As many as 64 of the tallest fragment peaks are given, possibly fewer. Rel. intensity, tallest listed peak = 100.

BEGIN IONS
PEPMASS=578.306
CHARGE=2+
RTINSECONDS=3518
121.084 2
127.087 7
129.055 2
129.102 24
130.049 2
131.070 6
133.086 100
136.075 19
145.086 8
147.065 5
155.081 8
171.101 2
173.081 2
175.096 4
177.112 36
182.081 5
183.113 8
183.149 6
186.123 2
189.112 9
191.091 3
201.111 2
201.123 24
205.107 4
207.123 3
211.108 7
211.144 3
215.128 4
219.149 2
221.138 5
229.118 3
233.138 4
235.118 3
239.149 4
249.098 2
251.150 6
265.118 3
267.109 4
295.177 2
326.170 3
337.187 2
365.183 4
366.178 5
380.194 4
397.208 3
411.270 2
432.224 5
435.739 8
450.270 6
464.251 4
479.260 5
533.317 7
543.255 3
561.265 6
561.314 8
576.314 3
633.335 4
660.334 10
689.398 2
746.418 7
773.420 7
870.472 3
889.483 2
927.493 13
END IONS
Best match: EVGPLVEHIY (0.99)
Modified residues: none
Calculated mass: 1154.5972 Da
Share of listed intensity explained: 30%
Bonds covered: 7 of 9
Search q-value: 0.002
Protein match: Integrin alpha-8 (ITGA8, P53708)
Taxon: Homo sapiens
Observed mass: 1154.597 Da
Residues the ladder does not order: E1-V2, H8-I9
Identified fragments: 201.123 a2 | 136.075 imm Y | 927.493 y8 | 660.334 y5 | 435.739 y7^2+ | 211.108 b2-H2O | 773.420 y6 | 561.265 y4 | 366.178 int. VEH | 479.260 int. LVEH | 432.224 y3 | 182.081 y1 | 365.183 b4-H2O | 464.251 y8^2+ | 380.194 int. EHI | 576.314 int. PLVEH | 229.118 b2 | 870.472 y7 | 543.255 y4-H2O | 689.398 int. PLVEHI

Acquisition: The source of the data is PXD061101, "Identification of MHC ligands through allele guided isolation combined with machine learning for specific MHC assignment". Species of origin: Homo sapiens. The sample: strain: LP-1; material: cell line MHC class I immunopeptides; extract: 35% acetonitrile C18 elution. No digest: the peptides were measured without adding a protease. Fragmentation: HCD; instrument: Q Exactive.